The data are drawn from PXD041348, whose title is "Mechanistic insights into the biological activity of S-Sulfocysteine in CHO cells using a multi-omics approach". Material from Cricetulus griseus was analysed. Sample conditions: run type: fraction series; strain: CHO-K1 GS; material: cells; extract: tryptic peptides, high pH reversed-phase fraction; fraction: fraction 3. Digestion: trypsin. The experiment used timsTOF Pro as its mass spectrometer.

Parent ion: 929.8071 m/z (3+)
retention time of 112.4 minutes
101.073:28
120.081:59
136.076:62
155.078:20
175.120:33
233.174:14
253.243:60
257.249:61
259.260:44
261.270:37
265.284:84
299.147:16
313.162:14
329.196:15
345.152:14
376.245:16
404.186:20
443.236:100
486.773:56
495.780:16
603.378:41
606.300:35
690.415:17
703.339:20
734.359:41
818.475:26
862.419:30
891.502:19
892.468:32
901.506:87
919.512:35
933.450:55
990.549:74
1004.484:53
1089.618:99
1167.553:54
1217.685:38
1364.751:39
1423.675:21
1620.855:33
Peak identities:
y1+	175.120
y4+	443.236
y5+	606.300
y6+	734.359
y7+	862.419
y8+	933.450
y9+	1004.484
y10+	1167.553
y12+	1423.675
b1+	376.245
b3+	603.378
b4+	690.415
b5+	818.475
b6+	919.512
b7+	990.549
b8+	1089.618
b9+	1217.685
b10+	1364.751
b12+	1620.855
b6-H2O+	901.506
imm(F)	120.081
imm(Y)	136.076
Possible peptides:
1. [+304.2071]-ALNSQTAVQFQQYAAQQYPGNR - 99%
Mods: a TMTpro tag on the N-terminus
Molecular formula: C116[13C]7H188N34[15N]2O38
Theoretical neutral mass: 2786.4061 Da
Share of listed intensity explained: 65%
Bonds covered: 17 of 21
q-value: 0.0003
Measured neutral mass: 2786.399 Da
Termini: one end was not made by the enzyme
Order taken from the database: L2-N3, P19-N21